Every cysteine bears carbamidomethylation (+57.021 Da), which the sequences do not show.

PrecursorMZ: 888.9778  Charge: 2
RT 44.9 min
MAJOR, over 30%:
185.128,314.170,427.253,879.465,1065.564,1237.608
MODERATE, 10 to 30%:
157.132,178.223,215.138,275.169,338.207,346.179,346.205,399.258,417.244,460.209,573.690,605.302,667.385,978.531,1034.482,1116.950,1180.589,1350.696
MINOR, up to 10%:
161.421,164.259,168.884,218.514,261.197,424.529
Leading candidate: ALEILGDSVPDHLAAAGK
ID confidence: almost certain
Mods: none; Formula: C78H129N21O26; Precursor mass error: -0.4 ppm; Explained intensity: 77%; Bond coverage: 12 of 17; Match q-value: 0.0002; Protein match: Probable cell division protein WhiA (whiA, A0QWV9); Position in protein: 249-266; Species: Mycolicibacterium smegmatis; Order not shown by the fragments: A1-L2, P10-D11, H12-L13, A16-K18
Fragment annotation:
275.169,y(3) +AGK
346.205,y(4) +A
417.244,y(5) +A
667.385,y(7) +HL
879.465,y(9) +PD
978.531,y(10) +V
1065.564,y(11) +S
1180.589,y(12) +D
1237.608,y(13) +G
1350.696,y(14) +L
185.128,b(2) +AL
314.170,b(3) +E
427.253,b(4) +I
157.132,a(2)
399.258,a(4)
605.302,internal-PDHLAA

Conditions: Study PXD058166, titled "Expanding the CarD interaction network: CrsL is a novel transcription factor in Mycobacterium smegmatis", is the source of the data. The sample originates from Mycolicibacterium smegmatis. Experimental condition: material: cells; genotype: CarD-FLAG; treatment: anhydrotetracycline induction; dose: 1 ng/mL anhydrotetracycline; time: stationary phase (24 h); medium: Middlebrook 7H9 with 0.2% glycerol and 0.05% Tween 80; extract: anti-FLAG immunoprecipitation eluate. Proteins were digested with trypsin. Spectra from Orbitrap Fusion Lumos, fragmentation method HCD.